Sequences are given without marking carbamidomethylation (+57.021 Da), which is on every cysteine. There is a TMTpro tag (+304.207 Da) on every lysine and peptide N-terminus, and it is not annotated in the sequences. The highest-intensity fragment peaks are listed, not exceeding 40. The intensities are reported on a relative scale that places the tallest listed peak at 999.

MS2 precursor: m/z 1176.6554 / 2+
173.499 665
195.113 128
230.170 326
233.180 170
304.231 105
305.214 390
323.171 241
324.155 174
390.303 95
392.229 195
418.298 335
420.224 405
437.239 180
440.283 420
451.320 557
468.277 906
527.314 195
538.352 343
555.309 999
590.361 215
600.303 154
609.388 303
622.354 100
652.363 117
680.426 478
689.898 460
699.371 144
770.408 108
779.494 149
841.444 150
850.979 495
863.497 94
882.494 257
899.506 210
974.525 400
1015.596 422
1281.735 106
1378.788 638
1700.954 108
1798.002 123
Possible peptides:
1. YSPPPQPPELYVAASK (99%)
Molecular formula: C98[13C]14H172N20[15N]4O30
Theoretical neutral mass: 2351.3022 Da
Matched intensity: 73%
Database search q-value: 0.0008
Species: Rattus norvegicus
Observed mass: 2351.296 Da
Order not fixed by the main ion series: P4-Q6, P8-Y11
Peaks accounted for:
* 451.320 = y1
* 538.352 = y2
* 609.388 = y3
* 680.426 = y4
* 779.494 = y5
* 1281.735 = y9
* 1378.788 = y10
* 689.898 = y10^2
* 1700.954 = y13
* 850.979 = y13^2
* 1798.002 = y14
* 899.506 = y14^2
* 468.277 = b1
* 555.309 = b2
* 652.363 = b3
* 974.525 = b6
* 440.283 = a1
* 527.314 = a2
* 195.113 = PP internal
* 323.171 = PPQ internal
* 324.155 = PPE internal
* 420.224 = PPPQ internal
* 437.239 = PPEL internal
* 600.303 = PPELY internal
* 699.371 = PPELYV internal
* 305.214 = tag ion

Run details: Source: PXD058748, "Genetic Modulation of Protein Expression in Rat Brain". The sample was prepared from Rattus norvegicus. Peptides were produced with trypsin as the protease. Measured on Orbitrap Fusion (HCD).